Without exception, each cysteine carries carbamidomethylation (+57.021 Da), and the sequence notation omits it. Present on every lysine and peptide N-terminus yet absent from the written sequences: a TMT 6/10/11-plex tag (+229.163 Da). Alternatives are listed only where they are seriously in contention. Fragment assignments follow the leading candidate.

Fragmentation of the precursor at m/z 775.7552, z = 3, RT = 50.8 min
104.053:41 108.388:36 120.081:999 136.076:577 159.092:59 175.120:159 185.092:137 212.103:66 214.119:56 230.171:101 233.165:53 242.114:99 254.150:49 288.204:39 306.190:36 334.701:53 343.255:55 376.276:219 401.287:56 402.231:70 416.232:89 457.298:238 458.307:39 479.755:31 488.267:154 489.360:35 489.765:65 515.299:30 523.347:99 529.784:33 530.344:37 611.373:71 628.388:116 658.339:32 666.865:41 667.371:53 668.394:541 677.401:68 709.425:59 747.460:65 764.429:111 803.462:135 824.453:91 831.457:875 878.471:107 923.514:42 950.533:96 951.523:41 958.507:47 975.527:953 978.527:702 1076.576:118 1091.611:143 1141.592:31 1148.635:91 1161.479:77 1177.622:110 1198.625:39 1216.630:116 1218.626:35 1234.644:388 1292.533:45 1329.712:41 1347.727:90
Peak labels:
ion	m/z
y1	175.120
y2	288.204
y3	401.287
y5	677.401
y6	764.429
y7	878.471
y8	975.527
y8++	488.267
y9	1076.576
y10	1177.622
y11	1234.644
y12	1347.727
b1	343.255
b2	457.298
b4	611.373
b5	668.394
b6	831.457
b7	978.527
b8	1091.611
b9	1148.635
y8-NH3	958.507
y8-NH3++	479.755
y9-H2O++	529.784
y11-H2O	1216.630
y12-H2O	1329.712
a6	803.462
a7	950.533
int NP	212.103
imm(F)	120.081
imm(Y)	136.076
tag ion	230.171
Candidate: LNPGGYFIGTTPNSFELIR
How sure: very strong, 99%
Other possibilities: none
Mass error: +3.0 ppm | Intensity explained: 78% | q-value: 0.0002 | Protein: mRNA cap guanine-N(7) methyltransferase (Rnmt, Q5U2U7) | Taxon: Rattus norvegicus | Precursor neutral mass: 2324.244 Da

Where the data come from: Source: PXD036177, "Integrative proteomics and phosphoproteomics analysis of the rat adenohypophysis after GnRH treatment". Sampled organism(s): Rattus norvegicus. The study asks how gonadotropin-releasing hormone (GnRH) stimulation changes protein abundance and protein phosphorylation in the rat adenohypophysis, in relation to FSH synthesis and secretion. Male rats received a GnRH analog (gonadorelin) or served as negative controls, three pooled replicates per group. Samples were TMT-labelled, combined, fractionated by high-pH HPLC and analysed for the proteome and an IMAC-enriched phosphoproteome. Recorded for this sample: material: adenohypophysis; multiplexed conditions: negative control and GnRH (gonadorelin) treated. The enzyme used for digestion was trypsin. MS instrument: Q Exactive HF | fragmentation: HCD.